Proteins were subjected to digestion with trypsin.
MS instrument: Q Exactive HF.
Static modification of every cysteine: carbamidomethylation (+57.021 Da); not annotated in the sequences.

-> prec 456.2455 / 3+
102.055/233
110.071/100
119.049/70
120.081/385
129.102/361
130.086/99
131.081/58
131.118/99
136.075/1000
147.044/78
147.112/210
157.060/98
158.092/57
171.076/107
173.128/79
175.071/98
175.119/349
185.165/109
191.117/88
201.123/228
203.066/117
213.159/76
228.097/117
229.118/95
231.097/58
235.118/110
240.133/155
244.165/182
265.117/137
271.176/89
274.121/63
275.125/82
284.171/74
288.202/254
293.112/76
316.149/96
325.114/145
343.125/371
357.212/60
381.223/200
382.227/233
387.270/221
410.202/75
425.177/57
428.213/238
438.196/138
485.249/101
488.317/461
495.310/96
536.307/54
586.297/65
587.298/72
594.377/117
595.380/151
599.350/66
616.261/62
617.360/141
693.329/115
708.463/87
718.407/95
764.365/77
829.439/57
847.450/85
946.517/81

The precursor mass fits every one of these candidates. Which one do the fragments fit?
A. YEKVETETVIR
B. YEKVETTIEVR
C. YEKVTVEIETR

Answer: A
b and y ion matches: 9 for A, 6 for B and 4 for C.

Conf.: 0.99
Matched peaks: 136.075 [Imm-Y] | 488.317 [y4] | 175.119 [y1] | 288.202 [y2] | 102.055 [Imm-E] | 387.270 [y3] | 617.360 [y5] | 265.117 [a2] | 718.407 [y6] | 271.176 [y2-NH3] | 847.450 [y7] | 946.517 [y8] | 293.112 [b2] | 599.350 [y5-H2O] | 357.212 [internal-EKV] | 829.439 [y7-H2O] | 158.092 [y1-NH3]